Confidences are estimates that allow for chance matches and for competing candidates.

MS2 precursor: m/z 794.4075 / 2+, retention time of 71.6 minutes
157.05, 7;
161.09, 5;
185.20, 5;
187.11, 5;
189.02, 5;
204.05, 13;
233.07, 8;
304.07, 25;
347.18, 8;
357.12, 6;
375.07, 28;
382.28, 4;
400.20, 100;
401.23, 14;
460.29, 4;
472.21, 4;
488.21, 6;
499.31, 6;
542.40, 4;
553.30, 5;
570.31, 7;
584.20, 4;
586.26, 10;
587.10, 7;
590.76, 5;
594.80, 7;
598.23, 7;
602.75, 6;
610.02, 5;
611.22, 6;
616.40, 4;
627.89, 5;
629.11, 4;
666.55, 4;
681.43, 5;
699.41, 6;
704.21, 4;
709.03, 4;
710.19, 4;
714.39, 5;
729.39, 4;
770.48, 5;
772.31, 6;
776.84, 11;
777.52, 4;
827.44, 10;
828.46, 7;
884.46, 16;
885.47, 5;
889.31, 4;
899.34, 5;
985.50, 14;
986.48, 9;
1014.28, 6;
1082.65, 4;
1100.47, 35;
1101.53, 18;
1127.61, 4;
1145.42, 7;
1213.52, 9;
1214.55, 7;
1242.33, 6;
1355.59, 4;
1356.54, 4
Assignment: GMDAIDTGGAISVPVGK - 99%
Modifications: none
Calculated mass: 1586.7974 Da
Mass error: +1.9 ppm
Backbone bonds with an ion: 13 of 16
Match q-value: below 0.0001
Protein match: ATP synthase subunit beta (atpD, D6GTR0)
Organism: Filifactor alocis
Precursor neutral mass: 1586.800 Da
Order taken from the database: G1-M2, P14-V15, G16-K17
Assignments:
ion	m/z
a2+	161.09
y2-NH3+	187.11
b2+	189.02
y2+	204.05
b3+	304.07
a4+	347.18
b4-H2O+	357.12
b4+	375.07
y4-H2O+	382.28
y4+	400.20
y4+ isotope	401.23
a5+	460.29
b5+	488.21
y5+	499.31
y6+	586.26
y7-H2O+	681.43
y7+	699.41
b7+	704.21
y8+	770.48
y9+	827.44
y10+	884.46
y10+ isotope	885.47
b10+	889.31
y11+	985.50
y11+ isotope	986.48
y12+	1100.47
y12+ isotope	1101.53
y13+	1213.52
y13+ isotope	1214.55

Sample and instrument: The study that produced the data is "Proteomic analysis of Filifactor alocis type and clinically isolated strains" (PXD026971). The sample was taken from Filifactor alocis. Experimental condition: material: cells; medium: fastidious anaerobe agar; time: 3 days; extract: tryptic digest (PreOmics iST). The digest was prepared with trypsin. Acquisition details: instrument Orbitrap Fusion, fragmentation HCD. MS2 resolution: low (0.5 m/z tolerance).